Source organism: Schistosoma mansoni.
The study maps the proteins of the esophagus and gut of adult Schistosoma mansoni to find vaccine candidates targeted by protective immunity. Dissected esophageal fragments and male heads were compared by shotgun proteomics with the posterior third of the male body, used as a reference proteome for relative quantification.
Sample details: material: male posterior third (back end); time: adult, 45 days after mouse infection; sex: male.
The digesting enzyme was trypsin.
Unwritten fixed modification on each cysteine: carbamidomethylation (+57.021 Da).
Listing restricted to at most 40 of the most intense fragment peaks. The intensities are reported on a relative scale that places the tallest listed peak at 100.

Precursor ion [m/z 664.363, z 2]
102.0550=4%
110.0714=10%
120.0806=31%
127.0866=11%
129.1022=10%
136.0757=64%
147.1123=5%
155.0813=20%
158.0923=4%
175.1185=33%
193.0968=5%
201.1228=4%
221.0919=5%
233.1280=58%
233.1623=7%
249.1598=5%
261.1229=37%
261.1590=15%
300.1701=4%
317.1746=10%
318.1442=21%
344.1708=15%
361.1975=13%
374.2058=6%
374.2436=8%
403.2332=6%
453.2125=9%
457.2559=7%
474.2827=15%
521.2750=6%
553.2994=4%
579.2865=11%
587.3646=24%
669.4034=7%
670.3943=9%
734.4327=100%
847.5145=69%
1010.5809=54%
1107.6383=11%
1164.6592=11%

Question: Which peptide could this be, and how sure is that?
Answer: YGPYIFLLWR
How sure: secure, 99%

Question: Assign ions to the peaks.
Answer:
| m/z | ion |
|---|---|
| 120.0806 | Imm-F |
| 127.0866 | internal-GP-28 |
| 136.0757 | Imm-Y |
| 155.0813 | internal-GP |
| 158.0923 | y1-17 |
| 175.1185 | y1 |
| 193.0968 | a2 |
| 221.0919 | b2 |
| 233.1280 | internal-PY-28 |
| 233.1623 | internal-IF-28 |
| 261.1229 | internal-PY |
| 261.1590 | internal-IF |
| 300.1701 | internal-LW |
| 318.1442 | b3 |
| 344.1708 | y2-17 |
| 361.1975 | y2 |
| 374.2058 | internal-PYI |
| 374.2436 | internal-IFL |
| 457.2559 | y3-17 |
| 474.2827 | y3 |
| 521.2750 | internal-PYIF |
| 587.3646 | y4 |
| 734.4327 | y5 |
| 847.5145 | y6 |
| 1010.5809 | y7 |
| 1107.6383 | y8 |
| 1164.6592 | y9 |

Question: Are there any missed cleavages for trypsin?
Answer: The peptide contains none.

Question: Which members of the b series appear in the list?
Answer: b2 and b3.